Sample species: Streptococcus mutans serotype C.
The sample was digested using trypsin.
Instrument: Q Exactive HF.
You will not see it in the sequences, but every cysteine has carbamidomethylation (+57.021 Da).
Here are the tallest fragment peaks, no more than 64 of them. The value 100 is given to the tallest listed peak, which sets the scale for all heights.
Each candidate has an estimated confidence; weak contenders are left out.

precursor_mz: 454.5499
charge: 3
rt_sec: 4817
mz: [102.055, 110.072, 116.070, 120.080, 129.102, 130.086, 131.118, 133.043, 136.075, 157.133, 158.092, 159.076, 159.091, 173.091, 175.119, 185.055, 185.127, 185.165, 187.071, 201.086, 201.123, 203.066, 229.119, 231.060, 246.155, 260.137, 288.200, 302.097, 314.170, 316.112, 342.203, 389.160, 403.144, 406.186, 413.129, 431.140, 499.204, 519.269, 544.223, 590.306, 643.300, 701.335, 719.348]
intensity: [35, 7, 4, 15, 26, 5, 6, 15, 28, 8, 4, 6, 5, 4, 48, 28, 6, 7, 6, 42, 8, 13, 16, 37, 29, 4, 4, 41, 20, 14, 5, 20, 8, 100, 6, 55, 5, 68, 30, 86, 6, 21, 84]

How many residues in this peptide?
It has 12 residues.

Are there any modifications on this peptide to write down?
No reportable modification.

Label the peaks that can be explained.
102.055: imm(E); 133.043: imm(C(cam)); 157.133: internal AL-CO; 158.092: y1-NH3; 159.076: internal DA-CO; 173.091: internal AE-CO; 175.119: y1; 185.127: internal AL; 187.071: internal DA; 201.086: internal AE; 201.123: internal VE-CO; 203.066: a2; 229.119: internal VE; 231.060: b2; 246.155: y2; 260.137: y4²⁺; 302.097: b3; 314.170: internal AEL; 316.112: internal DAE; 342.203: internal ELV; 389.160: y3-NH3; 403.144: a4; 406.186: y3; 413.129: b4-H2O; 431.140: b4; 519.269: y4; 544.223: b5; 590.306: y5; 701.335: y6-H2O; 719.348: y6

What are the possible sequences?
DDAELVEALCAR
Conf.: very high

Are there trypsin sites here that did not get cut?
Count: 0.

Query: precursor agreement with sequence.
Theoretical m/z = 454.5504, thus error = -1.0 ppm.